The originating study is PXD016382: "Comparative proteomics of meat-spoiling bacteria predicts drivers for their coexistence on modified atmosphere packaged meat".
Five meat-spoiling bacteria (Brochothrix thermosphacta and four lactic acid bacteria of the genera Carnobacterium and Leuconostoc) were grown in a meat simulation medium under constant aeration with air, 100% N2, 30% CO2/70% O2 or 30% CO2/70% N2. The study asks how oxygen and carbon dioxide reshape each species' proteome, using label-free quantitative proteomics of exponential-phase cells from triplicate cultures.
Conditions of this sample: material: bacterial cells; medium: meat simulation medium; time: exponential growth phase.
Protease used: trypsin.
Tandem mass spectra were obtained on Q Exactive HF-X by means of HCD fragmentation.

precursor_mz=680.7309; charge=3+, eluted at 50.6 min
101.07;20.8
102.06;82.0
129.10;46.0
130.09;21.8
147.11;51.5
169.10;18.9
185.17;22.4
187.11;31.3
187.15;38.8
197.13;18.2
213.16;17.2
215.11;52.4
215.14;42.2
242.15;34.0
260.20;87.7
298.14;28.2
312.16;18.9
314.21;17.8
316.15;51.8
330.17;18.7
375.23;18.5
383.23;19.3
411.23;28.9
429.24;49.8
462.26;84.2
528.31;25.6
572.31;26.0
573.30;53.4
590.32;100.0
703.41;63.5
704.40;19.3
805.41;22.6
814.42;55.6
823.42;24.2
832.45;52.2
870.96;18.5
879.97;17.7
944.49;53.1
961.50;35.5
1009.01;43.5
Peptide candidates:
#1 IQNVLVKPIVTTDAWNTK: 0.60
Peak assignments:
- y1, 147.11
- b2, 242.15
- y1-NH3, 130.09